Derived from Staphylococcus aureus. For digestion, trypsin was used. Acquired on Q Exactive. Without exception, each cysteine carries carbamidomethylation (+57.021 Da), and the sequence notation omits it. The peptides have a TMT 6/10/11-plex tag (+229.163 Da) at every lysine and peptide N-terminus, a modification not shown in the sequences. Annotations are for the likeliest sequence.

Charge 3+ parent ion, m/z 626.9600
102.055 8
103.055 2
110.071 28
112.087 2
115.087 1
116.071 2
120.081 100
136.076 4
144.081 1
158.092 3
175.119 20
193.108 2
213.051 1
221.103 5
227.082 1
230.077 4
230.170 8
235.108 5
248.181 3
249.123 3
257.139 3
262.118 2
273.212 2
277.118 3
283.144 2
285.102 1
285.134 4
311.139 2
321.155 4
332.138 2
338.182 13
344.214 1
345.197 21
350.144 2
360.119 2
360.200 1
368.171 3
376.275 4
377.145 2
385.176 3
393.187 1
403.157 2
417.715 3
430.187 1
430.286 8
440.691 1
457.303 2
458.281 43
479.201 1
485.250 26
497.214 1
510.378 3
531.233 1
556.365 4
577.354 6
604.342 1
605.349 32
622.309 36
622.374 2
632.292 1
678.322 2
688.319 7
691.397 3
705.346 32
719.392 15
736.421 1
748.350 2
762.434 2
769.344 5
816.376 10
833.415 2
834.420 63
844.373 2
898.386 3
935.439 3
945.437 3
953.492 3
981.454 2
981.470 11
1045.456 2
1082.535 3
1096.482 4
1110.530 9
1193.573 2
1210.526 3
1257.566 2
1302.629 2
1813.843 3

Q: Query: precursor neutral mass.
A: First m/z − 1.00728, then × 3: 1877.858 Da.

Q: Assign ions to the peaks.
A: 102.06 = immonium E; 110.07 = immonium H; 112.09 = immonium R-NH3; 120.08 = immonium F; 136.08 = immonium Y; 158.09 = y1-NH3; 175.12 = y1; 230.08 = int. ND; 230.17 = whole tag; 249.12 = int. FE-CO; 257.14 = int. HF-CO; 262.12 = int. FN; 277.12 = int. FE; 283.14 = int. FY-CO; 285.10 = int. M(+15.99)H; 285.13 = int. HF; 311.14 = int. FY; 321.16 = y2-NH3; 338.18 = y2; 345.20 = b1; 377.15 = int. FND; 385.18 = y5^2; 430.29 = a2; 440.69 = y6-H2O^2; 458.28 = b2; 485.25 = y3; 577.35 = a3; 605.35 = b3; 622.31 = y4; 691.40 = a4; 705.35 = y5-CH4SO; 719.39 = b4; 769.34 = y5; 834.42 = b5; 844.37 = b11-NH3^2; 898.39 = y6; 981.45 = y7-CH4SO; 1045.46 = y7; 1082.54 = a7; 1096.48 = y8-CH4SO; 1110.53 = b7; 1193.57 = b8-CH4SO; 1210.53 = y9-CH4SO; 1257.57 = b8

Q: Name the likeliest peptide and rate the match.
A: DLFNDFEM(+15.99)HFYR (high, 99%)

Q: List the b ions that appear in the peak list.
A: b1, b2, b3, b4, b5, b7 and b8.

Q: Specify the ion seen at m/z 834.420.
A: m/z 834.420 represents b5, namely the first 5 residues (DLFND), charge 1+.

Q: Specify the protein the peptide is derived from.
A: HAD family hydrolase (G0X96_08060, A0A6G4J2B1), residues 82 to 93; the same sequence is also encoded elsewhere (other genes: 5).